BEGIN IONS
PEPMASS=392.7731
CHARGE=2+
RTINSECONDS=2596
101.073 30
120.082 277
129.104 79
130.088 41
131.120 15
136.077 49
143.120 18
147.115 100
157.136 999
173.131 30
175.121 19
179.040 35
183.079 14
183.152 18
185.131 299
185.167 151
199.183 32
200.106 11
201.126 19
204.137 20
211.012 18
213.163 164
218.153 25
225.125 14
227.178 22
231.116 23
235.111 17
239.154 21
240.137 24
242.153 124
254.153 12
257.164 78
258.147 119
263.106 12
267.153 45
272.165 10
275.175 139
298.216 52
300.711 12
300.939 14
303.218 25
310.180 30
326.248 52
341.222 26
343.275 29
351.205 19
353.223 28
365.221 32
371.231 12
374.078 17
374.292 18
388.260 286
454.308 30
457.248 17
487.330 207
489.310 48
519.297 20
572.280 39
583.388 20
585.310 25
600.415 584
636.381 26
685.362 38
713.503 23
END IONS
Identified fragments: {"147.115": "y1", "275.175": "y2", "388.260": "y3", "487.330": "y4", "600.415": "y5", "300.711": "y5^2+", "713.503": "y6", "185.131": "b2", "298.216": "b3", "129.104": "y1-H2O", "130.088": "y1-NH3", "257.164": "y2-H2O", "258.147": "y2-NH3", "371.231": "y3-NH3", "583.388": "y5-NH3", "157.136": "a2", "185.167": "int. LV-CO", "199.183": "int. IL-CO", "213.163": "int. LV", "227.178": "int. IL", "242.153": "int. LQ", "326.248": "int. ILV", "341.222": "int. VLQ", "454.308": "int. LVLQ", "101.073": "imm Q"}
Top hit: AILVLQK
Conf.: very high
Formula: C37H69N9O9
Calculated monoisotopic mass: 783.5218 Da
Backbone bonds with an ion: 6 of 6
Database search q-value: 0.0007
Order taken from the database: none

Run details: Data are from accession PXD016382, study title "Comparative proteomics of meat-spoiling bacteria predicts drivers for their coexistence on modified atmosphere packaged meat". The protease used was trypsin. Instrument = Q Exactive HF-X; fragmentation = HCD.